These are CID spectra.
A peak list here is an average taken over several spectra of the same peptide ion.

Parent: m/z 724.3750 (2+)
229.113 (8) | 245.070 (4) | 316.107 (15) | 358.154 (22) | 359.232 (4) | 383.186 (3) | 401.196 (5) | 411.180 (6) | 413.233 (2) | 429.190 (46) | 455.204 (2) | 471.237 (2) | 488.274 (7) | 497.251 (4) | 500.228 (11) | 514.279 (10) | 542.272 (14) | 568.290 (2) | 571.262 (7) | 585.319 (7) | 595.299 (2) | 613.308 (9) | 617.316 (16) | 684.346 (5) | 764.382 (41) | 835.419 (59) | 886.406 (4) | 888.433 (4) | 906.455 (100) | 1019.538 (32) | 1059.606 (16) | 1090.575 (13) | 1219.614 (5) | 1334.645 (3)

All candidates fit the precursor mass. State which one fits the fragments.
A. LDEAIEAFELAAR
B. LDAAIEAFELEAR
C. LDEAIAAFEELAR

Select C (LDEAIAAFEELAR). b and y ion matches: 9 for A, 9 for B and 16 for C.

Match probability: 99%
Annotated peaks:
359.232 → y3
488.274 → y4
617.316 → y5
764.382 → y6
835.419 → y7
906.455 → y8
1019.538 → y9
1090.575 → y10
1219.614 → y11
1334.645 → y12
229.113 → b2
358.154 → b3
429.190 → b4
542.272 → b5
613.308 → b6
684.346 → b7
888.433 → y8-18
411.180 → b4-18
595.299 → b6-18
401.196 → a4
514.279 → a5
585.319 → a6
245.070 → internal-DE
316.107 → internal-DEA